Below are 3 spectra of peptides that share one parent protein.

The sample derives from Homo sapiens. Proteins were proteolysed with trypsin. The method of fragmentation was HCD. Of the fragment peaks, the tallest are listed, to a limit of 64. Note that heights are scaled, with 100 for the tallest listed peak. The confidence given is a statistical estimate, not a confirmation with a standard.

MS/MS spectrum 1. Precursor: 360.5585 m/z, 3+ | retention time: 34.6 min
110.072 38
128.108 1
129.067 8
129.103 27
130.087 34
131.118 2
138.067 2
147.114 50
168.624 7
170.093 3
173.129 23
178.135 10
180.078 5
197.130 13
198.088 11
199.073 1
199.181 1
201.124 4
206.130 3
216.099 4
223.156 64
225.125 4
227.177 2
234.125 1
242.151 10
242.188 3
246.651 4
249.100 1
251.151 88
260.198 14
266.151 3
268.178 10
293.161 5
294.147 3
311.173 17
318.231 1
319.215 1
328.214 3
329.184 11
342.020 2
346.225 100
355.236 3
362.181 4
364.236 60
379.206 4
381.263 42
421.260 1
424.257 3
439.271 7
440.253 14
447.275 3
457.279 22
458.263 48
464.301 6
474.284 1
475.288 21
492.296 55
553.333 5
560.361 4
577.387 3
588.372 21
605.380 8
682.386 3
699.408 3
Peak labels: y1 +K at 147.114, y2 +I at 260.198, y4 +QS at 475.288, y5 +L at 588.372, b2 +HI at 251.151, b3 +I at 364.236, b4 +Q at 492.296, b4++ at 246.651, b5 +L at 605.380, y1-H2O at 129.103, y1-NH3 at 130.087, y2-H2O at 242.188, y4-H2O at 457.279, y4-NH3 at 458.263, y6-NH3 at 699.408, b3-H2O at 346.225, b4-H2O at 474.284, a2 at 223.156, a4 at 464.301, a5 at 577.387, internal-SI-CO at 173.129, internal-QS-H2O at 198.088, internal-II-CO at 199.181, internal-SI at 201.124, internal-QS at 216.099, internal-II at 227.177, internal-IQ at 242.151, internal-LQS-H2O at 311.173, internal-LQS at 329.184, internal-IIQ at 355.236, H immonium at 110.072
Interpretation: HIIQLQSIK
Probability correct: 99%

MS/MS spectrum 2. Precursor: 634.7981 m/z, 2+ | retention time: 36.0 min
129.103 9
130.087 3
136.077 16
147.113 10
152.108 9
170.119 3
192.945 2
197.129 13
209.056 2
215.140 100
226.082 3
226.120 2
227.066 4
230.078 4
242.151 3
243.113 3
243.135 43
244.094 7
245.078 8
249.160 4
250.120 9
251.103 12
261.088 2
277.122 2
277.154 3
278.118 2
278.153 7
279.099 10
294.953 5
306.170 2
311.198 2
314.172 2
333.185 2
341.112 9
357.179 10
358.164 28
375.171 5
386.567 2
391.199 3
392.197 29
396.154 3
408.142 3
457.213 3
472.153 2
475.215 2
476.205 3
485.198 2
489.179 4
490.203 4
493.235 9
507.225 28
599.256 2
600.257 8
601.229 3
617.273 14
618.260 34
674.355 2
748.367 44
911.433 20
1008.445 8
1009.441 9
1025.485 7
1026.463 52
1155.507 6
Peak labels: y1 +K at 147.113, y2 +M at 278.153, y3 +N at 392.197, y4 +D at 507.225, y6 +IQ at 748.367, y7 +Y at 911.433, y8 +N(deam) at 1026.463, y9 +E at 1155.507, b2 +LE at 243.135, b3 +N(deam) at 358.164, y1-H2O at 129.103, y1-NH3 at 130.087, y3-NH3 at 375.171, y4-NH3 at 490.203, y5-NH3 at 618.260, y8-H2O at 1008.445, y8-NH3 at 1009.441, a2 at 215.140, internal-EN(deam)-H2O at 227.066, internal-DN at 230.078, internal-IQ at 242.151, internal-QD at 244.094, internal-EN(deam) at 245.078, internal-YI-CO at 249.160, internal-N(deam)Y-CO at 251.103, internal-YI at 277.154, internal-N(deam)Y at 279.099, internal-IQD at 357.179, internal-EN(deam)Y at 408.142, internal-QDNM at 489.179, Y immonium at 136.077
Interpretation: LEN(deam)YIQDNMK
Probability correct: 99%

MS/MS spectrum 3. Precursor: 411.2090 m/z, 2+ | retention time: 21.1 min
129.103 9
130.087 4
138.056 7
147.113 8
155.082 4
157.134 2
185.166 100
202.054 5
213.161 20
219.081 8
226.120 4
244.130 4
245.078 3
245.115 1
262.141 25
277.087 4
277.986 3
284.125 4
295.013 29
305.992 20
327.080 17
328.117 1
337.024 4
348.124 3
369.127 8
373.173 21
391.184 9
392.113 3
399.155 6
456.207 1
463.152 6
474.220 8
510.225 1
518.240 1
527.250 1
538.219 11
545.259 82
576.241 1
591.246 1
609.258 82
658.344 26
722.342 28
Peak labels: y1 +K at 147.113, y2 +D at 262.141, y3 +E at 391.184, y4 +M(ox) at 538.219, y5 +A at 609.258, y6 +L at 722.342, b2 +VL at 213.161, y1-H2O at 129.103, y1-NH3 at 130.087, y2-H2O at 244.130, y2-NH3 at 245.115, y3-H2O at 373.173, y4-CH4SO at 474.220, y5-CH4SO at 545.259, y5-H2O at 591.246, y6-CH4SO at 658.344, a2 at 185.166, internal-AM(ox) at 219.081, internal-ED at 245.078, internal-M(ox)E at 277.087, internal-AM(ox)E at 348.124, internal-M(ox)ED at 392.113, internal-AM(ox)ED at 463.152
Interpretation: VLAM(ox)EDK
Probability correct: 99%

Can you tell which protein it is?
Angiopoietin-2 (ANGPT2, O15123).

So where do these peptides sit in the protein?
LENYIQDNMK (97-106), VLAMEDK (195-201), HIIQLQSIK (202-210).

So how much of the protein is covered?
5%, that is 26 of 496 residues.